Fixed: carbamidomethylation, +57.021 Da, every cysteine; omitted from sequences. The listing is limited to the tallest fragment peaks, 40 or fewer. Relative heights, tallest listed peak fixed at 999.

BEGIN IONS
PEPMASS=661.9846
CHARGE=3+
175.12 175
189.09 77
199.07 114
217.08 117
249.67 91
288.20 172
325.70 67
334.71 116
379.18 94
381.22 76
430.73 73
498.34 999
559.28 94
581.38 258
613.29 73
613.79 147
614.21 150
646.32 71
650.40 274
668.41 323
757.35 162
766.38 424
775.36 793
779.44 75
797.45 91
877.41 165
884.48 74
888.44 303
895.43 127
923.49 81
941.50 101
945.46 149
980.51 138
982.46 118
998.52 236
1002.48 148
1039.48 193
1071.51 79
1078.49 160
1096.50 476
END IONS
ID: AKGSGGTSELGGSEST[+79.9663]PLLR
Certainty: good
Mods: phosphorylation on T16 | Elemental formula: C78H135N24O34P | Monoisotopic mass: 1982.9310 Da | Precursor mass error: +0.5 ppm | Intensity explained: 85% | Bonds covered: 11 of 19 | Measured neutral mass: 1982.932 Da | Residues the ladder does not order: A1-T7, S15-T16, P17-L18
Assigned peaks: 498.34: y_4, 775.36: b_9, 1096.50: y_10, 766.38: y_6, 668.41: y_6-H3PO4, 888.44: b_10, 581.38: y_5-H3PO4, 998.52: y_10-H3PO4, 1039.48: y_9, 175.12: y_1, 288.20: y_2, 877.41: y_7-H2O, 757.35: b_9-H2O, 1078.49: y_10-H2O, 945.46: b_11, 1002.48: b_12, 895.43: y_7, 982.46: y_8, 217.08: internal SE, 334.71: y_6-H3PO4(2+), 199.07: internal SE-H2O, 941.50: y_9-H3PO4, 559.28: b_7, 379.18: b_9-H2O(2+), 797.45: y_7-H3PO4, 249.67: y_4(2+), 1071.51: b_13-H2O, 189.09: internal TS, 884.48: y_8-H3PO4, 646.32: b_8

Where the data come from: The study's record names Saccharomyces cerevisiae and Homo sapiens. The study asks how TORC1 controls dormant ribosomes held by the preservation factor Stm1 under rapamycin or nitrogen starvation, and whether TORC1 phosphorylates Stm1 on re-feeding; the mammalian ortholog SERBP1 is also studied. Conditions of this sample: extract: phosphopeptides (Fe(III)-IMAC enrichment). Analysis was carried out on Orbitrap Fusion Lumos.